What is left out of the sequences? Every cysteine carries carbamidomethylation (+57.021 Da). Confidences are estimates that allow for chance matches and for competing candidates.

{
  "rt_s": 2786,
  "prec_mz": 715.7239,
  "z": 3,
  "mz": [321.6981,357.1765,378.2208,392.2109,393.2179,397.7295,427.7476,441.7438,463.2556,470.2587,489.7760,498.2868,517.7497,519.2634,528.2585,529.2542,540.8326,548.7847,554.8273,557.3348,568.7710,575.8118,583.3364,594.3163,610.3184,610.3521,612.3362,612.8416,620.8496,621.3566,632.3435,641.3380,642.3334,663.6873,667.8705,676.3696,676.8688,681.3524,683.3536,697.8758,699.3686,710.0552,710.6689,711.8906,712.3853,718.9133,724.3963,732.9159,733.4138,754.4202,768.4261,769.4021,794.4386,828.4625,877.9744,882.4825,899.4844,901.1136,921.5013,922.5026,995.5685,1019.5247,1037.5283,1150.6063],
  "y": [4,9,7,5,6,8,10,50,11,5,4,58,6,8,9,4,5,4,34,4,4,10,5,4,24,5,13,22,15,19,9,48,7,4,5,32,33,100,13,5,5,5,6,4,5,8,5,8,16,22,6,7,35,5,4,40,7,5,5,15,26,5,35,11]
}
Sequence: IHGGYILQLLDQIAFASASK
ID confidence: 99%
Other candidates: none close
Formula: C99H157N25O28
Calculated mass: 2144.1630 Da
Mass error: -6.1 ppm
Labelled peaks: 392.2109 y4; 463.2556 y5; 610.3184 y6; 681.3524 y7; 794.4386 y8; 397.7295 y8²⁺; 922.5026 y9; 1037.5283 y10; 519.2634 y10²⁺; 1150.6063 y11; 575.8118 y11²⁺; 632.3435 y12²⁺; 528.2585 b5; 641.3380 b6; 754.4202 b7; 882.4825 b8; 441.7438 b8²⁺; 995.5685 b9; 498.2868 b9²⁺; 554.8273 b10²⁺; 612.3362 b11²⁺; 676.3696 b12²⁺; 732.9159 b13²⁺; 768.4261 b14²⁺; 1019.5247 y10-H2O; 489.7760 b9-NH3²⁺; 667.8705 b12-NH3²⁺; 724.3963 b13-NH3²⁺; 710.0552 precursor-NH3³⁺; 357.1765 internal-LDQ; 470.2587 internal-QLLD; 676.8688 b12²⁺ M+1

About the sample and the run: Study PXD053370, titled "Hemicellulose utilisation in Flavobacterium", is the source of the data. This one is from Flavobacterium sp. F52. The enzyme used for digestion was trypsin. Tandem mass spectra were obtained on Orbitrap Fusion.